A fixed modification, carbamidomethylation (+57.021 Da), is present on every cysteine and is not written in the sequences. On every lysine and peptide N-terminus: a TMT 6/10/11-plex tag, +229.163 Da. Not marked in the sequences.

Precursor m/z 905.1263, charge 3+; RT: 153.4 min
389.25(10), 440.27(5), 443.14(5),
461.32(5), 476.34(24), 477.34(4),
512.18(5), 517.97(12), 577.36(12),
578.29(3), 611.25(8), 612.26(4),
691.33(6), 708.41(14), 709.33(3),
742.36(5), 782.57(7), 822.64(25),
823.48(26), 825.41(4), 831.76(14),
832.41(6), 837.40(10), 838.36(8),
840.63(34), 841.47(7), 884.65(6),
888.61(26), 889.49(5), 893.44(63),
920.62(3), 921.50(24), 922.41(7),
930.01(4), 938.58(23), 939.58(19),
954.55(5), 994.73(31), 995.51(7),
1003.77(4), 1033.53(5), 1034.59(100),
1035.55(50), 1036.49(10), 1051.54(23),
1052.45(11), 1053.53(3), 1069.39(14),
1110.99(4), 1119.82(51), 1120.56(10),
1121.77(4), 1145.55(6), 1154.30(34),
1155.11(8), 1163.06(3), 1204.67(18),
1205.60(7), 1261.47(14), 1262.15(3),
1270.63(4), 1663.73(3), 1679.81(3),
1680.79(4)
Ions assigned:
389.25: y3
476.34: y4
577.36: y5
708.41: y6
837.40: y7
938.58: y8
1051.54: y9
1679.81: y15
840.63: y15²⁺
921.50: b6
1034.59: b7
517.97: b7²⁺
782.57: b12²⁺
888.61: b14²⁺
1069.39: b17²⁺
1119.82: b18²⁺
1163.06: b19²⁺
1033.53: y9-H2O
930.01: b15-H2O²⁺
994.73: b16-H2O²⁺
1154.30: b19-H2O²⁺
1204.67: a9 or b20-H2O²⁺
477.34: y4 isotope
578.29: y5 isotope
709.33: y6 isotope
922.41: b6 isotope
1035.55: b7 isotope
1052.45: y9 isotope
1680.79: y15 isotope
Candidate: GQFEMVIPTEDSVITEMTSTLR
Reliability: 99%
PTMs: only the fixed ones
Error: +0.6 ppm
Bond coverage: 10 of 21
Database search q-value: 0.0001
From protein: Dedicator of cytokinesis protein 4 (DOCK4, Q8N1I0)
Residues: 73-94
Measured neutral mass: 2712.357 Da

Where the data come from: Origin (species): Homo sapiens. Experimental condition: fraction: 5. Digestion was done with trypsin. Spectra were recorded on Orbitrap Fusion Lumos using CID fragmentation. Expect fragment mass errors of up to 0.5 m/z.